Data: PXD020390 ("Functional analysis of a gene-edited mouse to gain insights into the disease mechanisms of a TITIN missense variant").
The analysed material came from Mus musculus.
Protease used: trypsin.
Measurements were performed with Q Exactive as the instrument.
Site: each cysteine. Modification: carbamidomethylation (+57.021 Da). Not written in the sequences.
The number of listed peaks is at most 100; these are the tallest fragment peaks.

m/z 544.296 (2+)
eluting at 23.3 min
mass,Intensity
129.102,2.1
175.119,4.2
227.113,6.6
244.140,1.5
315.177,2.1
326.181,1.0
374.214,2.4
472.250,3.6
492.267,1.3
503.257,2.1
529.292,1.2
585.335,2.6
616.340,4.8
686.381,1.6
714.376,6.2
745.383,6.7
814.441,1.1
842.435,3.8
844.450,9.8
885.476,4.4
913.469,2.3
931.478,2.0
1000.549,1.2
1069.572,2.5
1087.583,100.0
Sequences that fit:
* SRVEIEQAR 99%
Mods: none; Theoretical neutral mass: 1086.5782 Da; Bond coverage: 8 of 8; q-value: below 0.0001; Neutral mass: 1086.577 Da; Order not fixed by the main ion series: none
Peak annotations:
- 175.119: y1
- 227.113: b2-NH3
- 244.140: b2
- 326.181: b3-NH3
- 374.214: y3
- 472.250: b4
- 492.267: y8-NH3(2+)
- 503.257: y4
- 585.335: b5
- 616.340: y5
- 686.381: a6
- 714.376: b6
- 745.383: y6
- 814.441: a7
- 842.435: b7
- 844.450: y7
- 885.476: a8
- 913.469: b8
- 1000.549: y8
- 1087.583: precursor